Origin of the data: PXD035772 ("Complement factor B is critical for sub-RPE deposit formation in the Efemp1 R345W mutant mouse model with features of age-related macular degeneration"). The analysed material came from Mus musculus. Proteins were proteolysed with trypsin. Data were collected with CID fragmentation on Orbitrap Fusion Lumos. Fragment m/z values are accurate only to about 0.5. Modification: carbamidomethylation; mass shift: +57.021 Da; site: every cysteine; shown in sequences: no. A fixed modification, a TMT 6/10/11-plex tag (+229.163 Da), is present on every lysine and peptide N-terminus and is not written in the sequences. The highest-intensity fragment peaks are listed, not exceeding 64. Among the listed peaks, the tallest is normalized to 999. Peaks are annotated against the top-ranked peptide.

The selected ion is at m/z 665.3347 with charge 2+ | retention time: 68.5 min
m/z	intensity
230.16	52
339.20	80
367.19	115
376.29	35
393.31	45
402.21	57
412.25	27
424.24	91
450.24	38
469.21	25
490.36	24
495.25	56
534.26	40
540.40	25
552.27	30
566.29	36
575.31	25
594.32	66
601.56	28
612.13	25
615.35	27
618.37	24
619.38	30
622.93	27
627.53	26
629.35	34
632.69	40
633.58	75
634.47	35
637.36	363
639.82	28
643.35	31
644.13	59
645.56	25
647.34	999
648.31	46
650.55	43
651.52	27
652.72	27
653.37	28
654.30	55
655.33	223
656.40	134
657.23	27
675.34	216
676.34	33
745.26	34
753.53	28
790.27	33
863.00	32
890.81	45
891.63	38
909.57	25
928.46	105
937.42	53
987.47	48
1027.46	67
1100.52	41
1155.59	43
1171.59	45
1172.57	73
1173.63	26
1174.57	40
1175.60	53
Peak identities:
402.21: y3 +VQR
618.37: y5 +SE
675.34: y6 +G
790.27: y7 +D
937.42: y8 +F
469.21: y8^2
393.31: b1 +Y
540.40: b2 +F
655.33: b3 +D
928.46: b6 +GSE
1027.46: b7 +V
1155.59: b8 +Q
637.36: b3-H2O
676.34: y6 isotope
Top hit: YFDGSEVQR 99%
Mods: only the fixed ones
Monoisotopic mass: 1328.6564 Da
Explained intensity: 30%
Bond coverage: 7 of 8
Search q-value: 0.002
Organism: Mus musculus
Measured neutral mass: 1328.655 Da
Peptide ends: one end was not made by the enzyme